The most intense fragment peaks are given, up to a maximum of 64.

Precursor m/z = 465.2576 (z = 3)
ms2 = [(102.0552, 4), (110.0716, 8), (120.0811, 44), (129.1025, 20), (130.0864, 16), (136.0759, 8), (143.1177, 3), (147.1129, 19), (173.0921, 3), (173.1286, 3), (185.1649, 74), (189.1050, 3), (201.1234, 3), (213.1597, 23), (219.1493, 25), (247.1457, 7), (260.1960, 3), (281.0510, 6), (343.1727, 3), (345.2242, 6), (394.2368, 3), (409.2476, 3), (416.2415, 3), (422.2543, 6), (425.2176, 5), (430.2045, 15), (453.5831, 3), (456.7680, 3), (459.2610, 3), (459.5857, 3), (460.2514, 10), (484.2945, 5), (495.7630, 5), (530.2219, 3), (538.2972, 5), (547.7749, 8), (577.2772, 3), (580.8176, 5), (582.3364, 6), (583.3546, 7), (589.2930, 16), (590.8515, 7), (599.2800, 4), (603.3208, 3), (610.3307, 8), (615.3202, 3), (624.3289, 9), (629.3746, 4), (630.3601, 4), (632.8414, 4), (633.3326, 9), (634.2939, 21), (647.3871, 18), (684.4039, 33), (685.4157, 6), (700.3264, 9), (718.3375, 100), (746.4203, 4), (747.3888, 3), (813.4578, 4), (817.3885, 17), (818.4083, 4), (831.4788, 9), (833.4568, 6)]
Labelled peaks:
m/z 147.1129: y1+
m/z 647.3871: y6+
m/z 409.2476: y8++
m/z 343.1727: b3+
m/z 430.2045: b4+
m/z 577.2772: b5+
m/z 634.2939: b6+
m/z 747.3888: b7+
m/z 495.7630: b9++
m/z 580.8176: b11++
m/z 624.3289: b12++
m/z 129.1025: y1-H2O+
m/z 130.0864: y1-NH3+
m/z 629.3746: y6-H2O+
m/z 630.3601: y6-NH3+
m/z 610.3307: y12-H2O++
m/z 817.3885: b8-NH3+
m/z 615.3202: b12-H2O++
m/z 459.2610: prec-H2O+++
m/z 459.5857: prec-NH3+++
m/z 102.0552: immonium E
m/z 120.0811: immonium F
Rank 1: RGESFGISRIGSK 0.99
Mods: none; Theoretical neutral mass: 1392.7474 Da; Bonds covered: 8 of 12; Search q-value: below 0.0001; Source protein: Sorting nexin-14 (Snx14, Q8BHY8); Organism: Mus musculus; Order not fixed by the main ion series: R1-E3, S8-R9, I10-G11

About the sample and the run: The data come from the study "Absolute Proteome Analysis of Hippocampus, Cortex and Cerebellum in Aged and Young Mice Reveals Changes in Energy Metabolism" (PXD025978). organism=Mus musculus. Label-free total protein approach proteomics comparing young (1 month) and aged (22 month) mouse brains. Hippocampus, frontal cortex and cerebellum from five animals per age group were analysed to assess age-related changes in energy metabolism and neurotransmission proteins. Sample conditions: strain: C57BL/10J; extract: SDS lysate, MED FASP LysC and trypsin digest. The proteins were cleaved with trypsin. Mass spectrometer: Q Exactive HF. Fragmentation method: HCD.